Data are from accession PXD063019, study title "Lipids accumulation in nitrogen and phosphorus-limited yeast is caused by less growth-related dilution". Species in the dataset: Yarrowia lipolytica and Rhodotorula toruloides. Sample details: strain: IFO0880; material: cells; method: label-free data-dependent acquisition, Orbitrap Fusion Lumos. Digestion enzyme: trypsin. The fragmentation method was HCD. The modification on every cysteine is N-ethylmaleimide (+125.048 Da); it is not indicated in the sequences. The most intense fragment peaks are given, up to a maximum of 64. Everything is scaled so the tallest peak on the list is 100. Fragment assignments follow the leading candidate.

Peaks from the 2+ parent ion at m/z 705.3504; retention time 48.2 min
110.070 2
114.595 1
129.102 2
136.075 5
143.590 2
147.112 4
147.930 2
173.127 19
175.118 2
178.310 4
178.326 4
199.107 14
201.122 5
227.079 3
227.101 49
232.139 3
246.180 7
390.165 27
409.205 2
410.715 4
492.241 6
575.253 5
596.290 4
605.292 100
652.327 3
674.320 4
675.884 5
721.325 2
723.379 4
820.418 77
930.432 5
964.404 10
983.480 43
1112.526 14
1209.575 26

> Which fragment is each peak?
y1 +K = 147.112, y2 +V = 246.180, y5 +YQD = 652.327, y7 +PA = 820.418, y7^2+ = 410.715, y8 +Y = 983.480, y8^2+ = 492.241, y9 +E = 1112.526, y10 +P = 1209.575, y10^2+ = 605.292, b2 +SL = 201.122, y1-H2O = 129.102, y10-H2O^2+ = 596.290, b4-H2O = 409.205, a2 = 173.127, int(PE-CO) = 199.107, int(PE) = 227.101, int(PEY) = 390.165, immonium Y = 136.075

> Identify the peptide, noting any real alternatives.
SLPEYPAYQDVK
Probability correct: 0.99

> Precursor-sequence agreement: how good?
The m/z calculates to 705.3510, so the error is -0.8 ppm.

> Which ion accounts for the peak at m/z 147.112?
The peak at m/z 147.112 comes from y1, that is, the last residue (K), charge 1+.